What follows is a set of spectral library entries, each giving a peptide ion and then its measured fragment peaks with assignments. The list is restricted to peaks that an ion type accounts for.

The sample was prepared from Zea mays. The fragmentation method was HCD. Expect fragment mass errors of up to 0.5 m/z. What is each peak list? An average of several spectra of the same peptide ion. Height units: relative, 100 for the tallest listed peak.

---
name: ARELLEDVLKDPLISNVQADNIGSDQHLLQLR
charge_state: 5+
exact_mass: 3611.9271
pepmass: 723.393
data:
  - mz: 175.10
    intensity: 23
    ann: "y1"
  - mz: 416.25
    intensity: 26
    ann: "y3"
  - mz: 454.40
    intensity: 17
    ann: "y7^2+"
  - mz: 529.47
    intensity: 40
    ann: "y4"
  - mz: 636.15
    intensity: 19
    ann: "b17^3+"
  - mz: 640.56
    intensity: 29
    ann: "y11^2+"
  - mz: 642.50
    intensity: 58
    ann: "y5"
  - mz: 690.51
    intensity: 26
    ann: "b12^2+"
  - mz: 697.64
    intensity: 21
    ann: "y12^2+"
  - mz: 747.16
    intensity: 100
    ann: "b13^2+"
  - mz: 755.16
    intensity: 43
    ann: "y13^2+"
  - mz: 779.65
    intensity: 24
    ann: "y6"
  - mz: 790.64
    intensity: 58
    ann: "y14^2+"
  - mz: 803.61
    intensity: 47
    ann: "b14^2+"
  - mz: 827.54
    intensity: 53
    ann: "b7"
  - mz: 828.55
    intensity: 25
    ann: "b7 isotope"
  - mz: 838.18
    intensity: 19
    ann: "b15-H2O^2+"
  - mz: 904.29
    intensity: 53
    ann: "b16^2+ or y16^2+"
  - mz: 907.51
    intensity: 29
    ann: "y7"
  - mz: 926.57
    intensity: 30
    ann: "b8"
  - mz: 1039.68
    intensity: 42
    ann: "b9"
  - mz: 1040.65
    intensity: 23
    ann: "b9 isotope"
  - mz: 1166.74
    intensity: 61
    ann: "y10"
  - mz: 1282.75
    intensity: 22
    ann: "b11"
Match probability: 99%

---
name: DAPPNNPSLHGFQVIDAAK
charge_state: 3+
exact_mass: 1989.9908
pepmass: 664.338
data:
  - mz: 289.26
    intensity: 42
    ann: "y3"
  - mz: 404.33
    intensity: 22
    ann: "y4"
  - mz: 517.49
    intensity: 40
    ann: "y5"
  - mz: 570.30
    intensity: 38
    ann: "y16^3+"
  - mz: 616.50
    intensity: 20
    ann: "y6"
  - mz: 617.49
    intensity: 6
    ann: "y6 isotope"
  - mz: 727.51
    intensity: 11
    ann: "y7-NH3"
  - mz: 744.55
    intensity: 18
    ann: "y7"
  - mz: 745.62
    intensity: 9
    ann: "y7 isotope"
  - mz: 749.17
    intensity: 18
    ann: "y14^2+"
  - mz: 854.74
    intensity: 100
    ann: "y16^2+"
  - mz: 891.59
    intensity: 18
    ann: "y8"
  - mz: 892.57
    intensity: 7
    ann: "y8 isotope"
  - mz: 948.60
    intensity: 67
    ann: "y9"
  - mz: 1085.65
    intensity: 24
    ann: "y10"
  - mz: 1382.84
    intensity: 12
    ann: "y13"
  - mz: 1383.84
    intensity: 8
    ann: "y13 isotope"
Match probability: 99%